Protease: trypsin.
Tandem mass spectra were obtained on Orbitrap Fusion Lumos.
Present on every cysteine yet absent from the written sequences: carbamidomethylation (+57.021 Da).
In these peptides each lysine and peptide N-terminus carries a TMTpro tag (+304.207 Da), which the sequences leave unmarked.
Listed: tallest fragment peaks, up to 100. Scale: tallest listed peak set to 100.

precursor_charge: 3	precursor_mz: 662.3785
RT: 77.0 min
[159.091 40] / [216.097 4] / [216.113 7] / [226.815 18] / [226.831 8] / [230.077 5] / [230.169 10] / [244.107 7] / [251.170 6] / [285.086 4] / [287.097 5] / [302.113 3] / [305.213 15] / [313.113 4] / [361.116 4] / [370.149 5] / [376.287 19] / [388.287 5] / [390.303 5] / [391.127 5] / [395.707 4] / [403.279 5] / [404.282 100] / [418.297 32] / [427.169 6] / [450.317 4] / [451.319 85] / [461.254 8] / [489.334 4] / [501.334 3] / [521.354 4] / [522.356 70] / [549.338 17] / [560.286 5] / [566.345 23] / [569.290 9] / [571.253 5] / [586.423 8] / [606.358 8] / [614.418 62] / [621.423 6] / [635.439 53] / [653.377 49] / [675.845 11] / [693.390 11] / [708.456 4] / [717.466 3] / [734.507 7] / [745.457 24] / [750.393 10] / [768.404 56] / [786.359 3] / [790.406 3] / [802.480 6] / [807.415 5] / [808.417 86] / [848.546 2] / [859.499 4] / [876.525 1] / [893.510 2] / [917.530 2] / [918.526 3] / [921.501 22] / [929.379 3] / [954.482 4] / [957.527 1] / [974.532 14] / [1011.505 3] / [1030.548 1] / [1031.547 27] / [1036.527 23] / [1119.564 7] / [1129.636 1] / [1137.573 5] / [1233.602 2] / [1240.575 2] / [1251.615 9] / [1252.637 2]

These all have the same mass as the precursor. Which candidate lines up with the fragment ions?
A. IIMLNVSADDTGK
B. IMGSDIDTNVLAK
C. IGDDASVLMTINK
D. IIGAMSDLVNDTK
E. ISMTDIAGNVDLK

Best fit: B

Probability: 0.99
Fragment ions: 808.417: b5+, 451.319: y1+, 522.356: y2+, 635.439: y3+, 418.297: b1+, 1036.527: b7+, 921.501: b6+, 549.338: b2+, 305.213: whole tag, 693.390: b4+, 1251.615: b9+, 606.358: b3+, 734.507: y4+, 1119.564: b8-H2O+, 391.127: internal MGSD, 1137.573: b8+, 390.303: a1+, 216.097: internal TN, 790.406: b5-H2O+, 848.546: y5+, 1233.602: b9-H2O+, 893.510: a6+